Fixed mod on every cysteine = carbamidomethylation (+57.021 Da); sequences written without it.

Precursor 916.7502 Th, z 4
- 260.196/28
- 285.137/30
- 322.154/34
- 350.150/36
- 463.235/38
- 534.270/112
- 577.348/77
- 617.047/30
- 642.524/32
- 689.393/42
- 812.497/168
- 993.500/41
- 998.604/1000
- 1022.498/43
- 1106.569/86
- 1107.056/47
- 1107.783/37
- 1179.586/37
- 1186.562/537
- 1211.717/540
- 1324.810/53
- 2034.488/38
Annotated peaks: 260.196: y2 +LK, 689.393: y6, 998.604: y9 +PVI, 1211.717: y12 +GGV, 1324.810: y13 +I, 577.348: b5, 1106.569: b20++, 534.270: int(PHIAD)
Leading candidate: KTPHIADMRPGGTYVMLDLDKIGGVPVIMNALLK (prob. 0.60)
Measured neutral mass: 3662.972 Da

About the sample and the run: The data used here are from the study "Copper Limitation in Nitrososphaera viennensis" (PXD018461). The sample analysed here came from Nitrososphaera viennensis EN76. Sample conditions: strain: EN76; material: cells; treatment: copper limitation (TETA chelator); time: 13 days; extract: TRIzol protein extract. Proteolysis was carried out with trypsin. The peptides were measured on Q Exactive Plus. Fragment m/z values are singly charged equivalents where a charge could be assigned, and as recorded otherwise.